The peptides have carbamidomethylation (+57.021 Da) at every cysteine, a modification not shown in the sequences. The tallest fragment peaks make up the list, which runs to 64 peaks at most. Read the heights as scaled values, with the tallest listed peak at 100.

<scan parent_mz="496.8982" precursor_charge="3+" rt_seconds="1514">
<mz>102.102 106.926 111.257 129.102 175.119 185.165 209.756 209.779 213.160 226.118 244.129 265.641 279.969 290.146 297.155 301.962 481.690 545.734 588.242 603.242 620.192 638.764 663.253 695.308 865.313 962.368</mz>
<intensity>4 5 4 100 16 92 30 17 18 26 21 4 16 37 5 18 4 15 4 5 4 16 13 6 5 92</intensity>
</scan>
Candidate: VIADKPSDEEDDR - confident
Mods: none
Elemental formula: C60H97N17O27
Mass error: -0.8 ppm
Bond coverage: 9 of 12
Annotated peaks: 175.12 [y1], 290.15 [y2], 663.25 [y5], 865.31 [y7], 962.37 [y8], 481.69 [y8++], 545.73 [y9++], 603.24 [y10++], 638.76 [y11++], 695.31 [y12++], 213.16 [b2], 185.17 [a2], 244.13 [int DK]

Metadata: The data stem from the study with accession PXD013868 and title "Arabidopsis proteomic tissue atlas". The sample is from Arabidopsis thaliana. Sample conditions: strain: Columbia-0; genotype: wild type. Enzyme: trypsin. Instrument: Q Exactive HF; fragmentation: HCD.